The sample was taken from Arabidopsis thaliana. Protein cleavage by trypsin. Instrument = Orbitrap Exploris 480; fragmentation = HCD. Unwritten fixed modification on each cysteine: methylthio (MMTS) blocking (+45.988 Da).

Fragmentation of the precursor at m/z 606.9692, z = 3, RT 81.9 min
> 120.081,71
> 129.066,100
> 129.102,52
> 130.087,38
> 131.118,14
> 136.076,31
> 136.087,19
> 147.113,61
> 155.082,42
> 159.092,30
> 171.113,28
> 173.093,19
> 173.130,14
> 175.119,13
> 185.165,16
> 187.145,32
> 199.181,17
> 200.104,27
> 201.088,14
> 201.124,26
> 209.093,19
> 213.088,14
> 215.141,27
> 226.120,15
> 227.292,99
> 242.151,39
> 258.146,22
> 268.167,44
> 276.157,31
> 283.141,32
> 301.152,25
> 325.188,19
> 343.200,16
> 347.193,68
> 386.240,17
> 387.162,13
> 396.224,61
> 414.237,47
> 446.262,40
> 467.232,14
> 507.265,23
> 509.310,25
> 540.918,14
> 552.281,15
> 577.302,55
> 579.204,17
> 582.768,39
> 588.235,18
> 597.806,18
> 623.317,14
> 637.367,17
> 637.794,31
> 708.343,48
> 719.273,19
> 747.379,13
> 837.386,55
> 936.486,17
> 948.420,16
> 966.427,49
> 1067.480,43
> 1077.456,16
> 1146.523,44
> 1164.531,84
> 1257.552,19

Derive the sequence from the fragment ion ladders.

The neutral mass calculated from the precursor m/z 606.9692 and charge 3+ is 1817.886 Da.

y series read C-terminus first; origin at water plus a proton (19.018):
y1 147.113: +128.095 = K
y2 276.157: +129.044 = E
y3 347.193: +71.036 = A
y4 446.262: +99.069 = V
y5 577.302: +131.040 = M
y6 708.343: +131.041 = M
y7 837.386: +129.043 = E
y8 966.427: +129.041 = E
y9 1067.480: +101.053 = T
y10 1164.531: +97.051 = P
Beyond the last y ion, up to the whole peptide (MH+): 654.36 = a stretch of undetermined residues

The b ladder begins at 1.007 (a proton) and is read from the N-terminus:
b 129.066: +128.059 = a mass that would fit Q, or A + G
b 200.104: +71.038 = A
b 301.152: +101.048 = T
b 414.237: +113.085 = L/I

b 414.237 plus y 1164.531 differs from the neutral mass plus two protons by 241.13 = a mass that would fit L/I + Q

The steps fix [128.059]ATL[241.13]PTEEMMVAEK, where a mass stands for residues that they leave open. L stands for leucine or isoleucine, which have the same mass.

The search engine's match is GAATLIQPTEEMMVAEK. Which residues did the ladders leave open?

Gap 128.059 -> GA (128.059)
Gap 241.13 -> IQ (241.143)
The whole peptide comes to 1817.890 Da, against 1817.886 measured.

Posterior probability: 0.99
Fragment annotation: 129.066 b2, 1164.531 y10, 347.193 y3, 396.224 b5-H2O, 147.113 y1, 577.302 y5, 837.386 y7, 129.102 y1-H2O, 966.427 y8, 708.343 y6, 414.237 b5, 1146.523 y10-H2O, 1067.480 y9, 155.082 internal AT-H2O, 446.262 y4, 582.768 y10++, 242.151 internal IQ, 130.087 y1-NH3, 187.145 internal TL-CO, 283.141 b4-H2O, 276.157 y2, 637.794 y11-H2O++, 171.113 internal VA, 200.104 b3, 215.141 internal TL, 301.152 b4, 509.310 b6-H2O, 258.146 y2-H2O, 173.093 internal AT, 719.273 internal PTEEMM, 588.235 internal PTEEM, 637.367 b7-H2O, 386.240 a5, 948.420 y8-H2O, 226.120 internal QP, 201.088 internal AE